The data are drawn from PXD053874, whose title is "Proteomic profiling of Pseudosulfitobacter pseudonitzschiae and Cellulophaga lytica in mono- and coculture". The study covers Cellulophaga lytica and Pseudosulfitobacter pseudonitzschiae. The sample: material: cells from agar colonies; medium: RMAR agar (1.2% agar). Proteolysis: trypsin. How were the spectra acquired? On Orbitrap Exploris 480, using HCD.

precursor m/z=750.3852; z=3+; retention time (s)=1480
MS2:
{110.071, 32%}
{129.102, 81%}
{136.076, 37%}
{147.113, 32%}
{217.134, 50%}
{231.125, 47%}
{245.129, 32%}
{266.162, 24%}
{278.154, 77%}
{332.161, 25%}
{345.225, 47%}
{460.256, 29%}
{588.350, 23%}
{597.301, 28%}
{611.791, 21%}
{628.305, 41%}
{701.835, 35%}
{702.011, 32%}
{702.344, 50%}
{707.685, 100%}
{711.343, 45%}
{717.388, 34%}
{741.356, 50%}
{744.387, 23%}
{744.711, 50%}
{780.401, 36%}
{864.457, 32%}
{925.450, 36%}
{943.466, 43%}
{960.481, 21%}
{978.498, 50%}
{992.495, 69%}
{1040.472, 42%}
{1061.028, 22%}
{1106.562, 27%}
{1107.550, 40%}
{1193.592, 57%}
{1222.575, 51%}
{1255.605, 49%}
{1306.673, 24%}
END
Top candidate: KHSENALYLSQNFEKDGLR
Conf.: secure
Chemical formula: C98H153N29O32 | Calculated mass: 2248.1236 Da | Bonds covered: 12 of 18 | Protein: Cystathionine gamma-lyase (Celly_3025, F0RCW0) | Protein's organism: Cellulophaga lytica | Stretches of unproven order: S3-L7, G17-R19
Interpreted peaks:
110.071	immonium H
136.076	immonium Y
266.162	b(2)+
345.225	y(3)+
460.256	y(4)+
588.350	y(5)+
597.301	y(10)++
707.685	y(18)+++
717.388	y(6)+
744.387	prec-H2O+++
744.711	prec-NH3+++
780.401	b(7)+
864.457	y(7)+
925.450	b(8)-H2O+
943.466	b(8)+
960.481	y(8)-H2O+
978.498	y(8)+
992.495	y(17)++
1061.028	y(18)++
1106.562	y(9)+
1193.592	y(10)+
1306.673	y(11)+